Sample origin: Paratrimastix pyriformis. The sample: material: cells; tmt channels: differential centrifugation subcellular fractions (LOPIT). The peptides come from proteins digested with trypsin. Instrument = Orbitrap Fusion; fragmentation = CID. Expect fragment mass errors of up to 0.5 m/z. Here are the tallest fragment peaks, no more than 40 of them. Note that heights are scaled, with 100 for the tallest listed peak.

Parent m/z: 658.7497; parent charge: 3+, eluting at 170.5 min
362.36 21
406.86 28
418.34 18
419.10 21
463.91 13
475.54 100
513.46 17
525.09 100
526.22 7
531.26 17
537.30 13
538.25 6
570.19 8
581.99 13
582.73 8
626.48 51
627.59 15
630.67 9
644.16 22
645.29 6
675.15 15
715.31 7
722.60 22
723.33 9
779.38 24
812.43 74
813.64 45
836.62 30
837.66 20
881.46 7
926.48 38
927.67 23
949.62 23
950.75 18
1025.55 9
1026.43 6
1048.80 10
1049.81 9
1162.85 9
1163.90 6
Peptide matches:
1) [+229.1629]-LGLIPILVNPALLQDR, 99%
Chemical formula: C89[13C]4H161N22[15N]O23
Precursor mass error: +1.6 ppm
Explained intensity: 81%
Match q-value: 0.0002
Source protein: DNA-directed RNA polymerases I and III subunit RPAC1 (PAPYR_4274, A0ABQ8UMP2)
Species: Paratrimastix pyriformis
Annotation:
362.36 21 b(5)(2+)
406.86 28 y(7)(2+)
418.34 18 y(3)
419.10 21 ?
463.91 13 y(8)(2+)
475.54 100 b(7)(2+)
513.46 17 y(9)(2+) or b(3)
525.09 100 b(8)(2+)
526.22 7 ?
531.26 17 y(4)
537.30 13 ?
538.25 6 ?
570.19 8 y(10)(2+)
581.99 13 b(9)(2+)
582.73 8 ?
626.48 51 b(4) or y(11)(2+)
627.59 15 ?
630.67 9 b(10)(2+)
644.16 22 y(5)
645.29 6 y(5) isotope
675.15 15 y(12)(2+)
715.31 7 y(6)
722.60 22 b(12)(2+) or y(13)-H2O(2+)
723.33 9 b(5)
779.38 24 ?
812.43 74 y(7)
813.64 45 ?
836.62 30 b(6)
837.66 20 b(6) isotope
881.46 7 ?
926.48 38 y(8)
927.67 23 y(8) isotope
949.62 23 b(7)
950.75 18 ?
1025.55 9 y(9)
1026.43 6 y(9) isotope
1048.80 10 b(8)
1049.81 9 ?
1162.85 9 b(9)
1163.90 6 b(9) isotope